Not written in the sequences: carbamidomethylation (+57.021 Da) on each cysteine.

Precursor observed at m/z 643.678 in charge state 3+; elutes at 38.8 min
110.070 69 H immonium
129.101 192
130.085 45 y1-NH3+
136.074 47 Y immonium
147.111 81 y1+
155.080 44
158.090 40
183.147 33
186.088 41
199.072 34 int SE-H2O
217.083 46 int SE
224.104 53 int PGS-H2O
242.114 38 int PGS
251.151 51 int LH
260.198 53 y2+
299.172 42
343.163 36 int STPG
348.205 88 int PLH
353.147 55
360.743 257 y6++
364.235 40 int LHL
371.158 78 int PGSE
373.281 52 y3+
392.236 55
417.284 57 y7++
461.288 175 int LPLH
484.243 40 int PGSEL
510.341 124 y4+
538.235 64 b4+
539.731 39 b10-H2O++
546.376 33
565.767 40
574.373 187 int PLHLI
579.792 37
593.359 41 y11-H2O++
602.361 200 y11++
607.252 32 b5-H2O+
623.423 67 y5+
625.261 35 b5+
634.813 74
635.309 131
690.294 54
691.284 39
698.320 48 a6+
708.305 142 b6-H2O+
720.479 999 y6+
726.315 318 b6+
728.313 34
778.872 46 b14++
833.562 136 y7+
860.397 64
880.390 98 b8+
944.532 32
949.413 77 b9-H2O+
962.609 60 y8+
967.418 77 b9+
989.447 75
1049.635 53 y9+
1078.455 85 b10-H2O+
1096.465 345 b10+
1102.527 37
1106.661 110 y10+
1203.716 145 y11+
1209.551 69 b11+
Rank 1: KYMDSTPGSELPLHLIK
Posterior probability: 99%
Could also be: none found
Monoisotopic mass: 1928.0077 Da
Share of listed intensity explained: 81%
Bonds covered: 13 of 16
From protein: Cyclin-dependent kinase 3 (CDK3, Q00526)
Location: 89-105
Protein's organism: Homo sapiens
Order not shown by the fragments: K1-D4

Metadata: The specimen is from Homo sapiens. The sample was digested using trypsin. The fragments were produced by HCD.